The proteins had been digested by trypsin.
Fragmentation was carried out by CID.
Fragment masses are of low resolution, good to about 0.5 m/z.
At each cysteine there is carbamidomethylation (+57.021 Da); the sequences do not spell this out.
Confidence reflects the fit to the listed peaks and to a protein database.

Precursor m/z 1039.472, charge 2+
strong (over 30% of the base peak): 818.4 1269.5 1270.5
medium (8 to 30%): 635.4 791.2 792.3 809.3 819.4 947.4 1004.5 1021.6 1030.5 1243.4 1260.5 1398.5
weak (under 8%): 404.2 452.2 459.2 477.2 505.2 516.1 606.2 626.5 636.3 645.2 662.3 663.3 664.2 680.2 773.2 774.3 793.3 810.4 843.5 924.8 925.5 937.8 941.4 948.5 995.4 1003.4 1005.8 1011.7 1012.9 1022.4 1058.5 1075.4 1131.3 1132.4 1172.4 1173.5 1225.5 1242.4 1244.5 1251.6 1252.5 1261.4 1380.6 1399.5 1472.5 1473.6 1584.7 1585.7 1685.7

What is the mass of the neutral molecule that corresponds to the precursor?
The calculation (m/z − 1.00728) × 2 returns 2076.929 Da.

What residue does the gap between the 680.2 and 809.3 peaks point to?
It works out to 129.1, which fits glutamate (E) (residue mass 129.0).

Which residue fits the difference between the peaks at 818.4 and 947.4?
For a gap of 129.0, the match is glutamate (E), with residue mass 129.0.

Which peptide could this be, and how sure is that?
QTYTGEEPPQEPDTTTQR
Estimated probability: 0.99

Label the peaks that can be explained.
{"y3": 404.2, "b4-NH3": 477.2, "y4": 505.2, "y5": 606.2, "y11++": 635.4, "b6-H2O": 662.3, "b6-NH3": 663.3, "b6-NH3 M+1": 664.2, "b6": 680.2, "b7-H2O": 791.2, "b7": 809.3, "b7 M+1": 810.4, "y7": 818.4, "y7 M+1": 819.4, "y15++": 843.5, "y16++": 924.8, "y8": 947.4, "y8 M+1": 948.5, "b9": 1003.4, "p-H2O++": 1030.5, "b10": 1131.3, "b10 M+1": 1132.4, "y10": 1172.4, "y10 M+1": 1173.5, "b11-H2O": 1242.4, "b11-NH3": 1243.4, "b11-NH3 M+1": 1244.5, "y11-H2O": 1251.6, "b11": 1260.5, "b11 M+1": 1261.4, "y11": 1269.5, "y11 M+1": 1270.5, "y12-H2O": 1380.6, "y12": 1398.5, "y12 M+1": 1399.5, "b13": 1472.5, "b13 M+1": 1473.6, "y14": 1584.7, "y14 M+1": 1585.7, "y15": 1685.7}

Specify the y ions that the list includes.
y3, y4, y5, y7, y8, y10, y11, y12, y14, y15 and y16.

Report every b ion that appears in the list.
b6, b7, b9, b10, b11 and b13.